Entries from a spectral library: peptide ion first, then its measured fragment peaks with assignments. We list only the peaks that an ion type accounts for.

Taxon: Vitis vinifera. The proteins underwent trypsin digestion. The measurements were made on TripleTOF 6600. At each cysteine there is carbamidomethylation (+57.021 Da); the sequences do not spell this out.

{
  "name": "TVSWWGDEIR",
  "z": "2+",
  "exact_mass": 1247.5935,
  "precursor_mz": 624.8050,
  "data": {"159.092": [0.341, "imm. W"], "173.127": [1.000, "a2+"], "201.124": [0.186, "b2+"], "270.141": [0.078, "b3-H2O+"], "288.152": [0.150, "b3+"], "288.201": [0.114, "y2+"], "456.216": [0.162, "b4-H2O+"], "589.287": [0.353, "y5+"], "775.378": [0.533, "y6+"], "776.370": [0.102, "y6+ M+1"], "961.439": [0.102, "b8+"], "961.459": [0.126, "y7+"], "962.443": [0.102, "b8+ M+1"], "1048.477": [0.623, "y8+"]}
}
Estimated confidence: 99%